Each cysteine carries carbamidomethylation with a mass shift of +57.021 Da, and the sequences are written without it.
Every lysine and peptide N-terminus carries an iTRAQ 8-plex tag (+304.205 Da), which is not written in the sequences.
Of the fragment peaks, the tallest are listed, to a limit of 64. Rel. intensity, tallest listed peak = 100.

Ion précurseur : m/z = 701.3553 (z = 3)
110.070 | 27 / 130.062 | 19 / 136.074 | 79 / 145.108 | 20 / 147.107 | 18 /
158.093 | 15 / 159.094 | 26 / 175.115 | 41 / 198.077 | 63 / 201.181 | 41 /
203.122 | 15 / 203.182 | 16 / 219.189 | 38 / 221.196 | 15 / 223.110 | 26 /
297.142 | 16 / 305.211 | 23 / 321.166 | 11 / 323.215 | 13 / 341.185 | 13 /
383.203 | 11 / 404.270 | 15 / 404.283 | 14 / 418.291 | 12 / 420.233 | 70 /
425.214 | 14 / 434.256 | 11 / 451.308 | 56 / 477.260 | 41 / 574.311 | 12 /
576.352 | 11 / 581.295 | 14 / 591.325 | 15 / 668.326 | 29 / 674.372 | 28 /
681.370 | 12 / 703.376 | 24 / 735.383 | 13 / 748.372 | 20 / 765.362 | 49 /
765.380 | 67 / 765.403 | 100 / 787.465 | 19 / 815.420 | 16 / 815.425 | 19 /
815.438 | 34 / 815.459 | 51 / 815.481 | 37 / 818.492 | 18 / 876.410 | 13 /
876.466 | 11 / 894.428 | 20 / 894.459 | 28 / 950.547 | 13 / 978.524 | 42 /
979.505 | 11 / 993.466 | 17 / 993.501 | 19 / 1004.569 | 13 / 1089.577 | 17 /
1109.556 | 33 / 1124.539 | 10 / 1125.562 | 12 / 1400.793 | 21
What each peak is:
Y immonium	136.074
y1-NH3	158.093
cleaved tag	305.211
y7^2+	383.203
b1	420.233
y3	425.214
b2	477.260
b3	574.311
y5	581.295
y6	668.326
y7-NH3	748.372
y7	765.380
a5	787.465
b5	815.459
y8-H2O	876.410
y8	894.428
b6	978.524
y9	993.501
b7	1109.556
y10	1124.539
Assignment: DGPQLYMVEPSGVSYR
How sure: 99%
Mods: only the fixed ones
Monoisotopic mass: 2101.0457 Da
Intensity explained: 37%
Bonds covered: 11 of 15
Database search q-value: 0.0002
Precursor neutral mass: 2101.044 Da
Residues the ladder does not order: Q4-L5, G12-V13, S14-R16

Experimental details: The sample analysed here came from Arachis hypogaea. Sample conditions: run type: fraction series; material: shell; extract: high-pH reversed-phase peptide fraction; itraq channels: mixed treatment conditions. The peptides result from digestion with trypsin. Instrument of acquisition: TripleTOF 5600.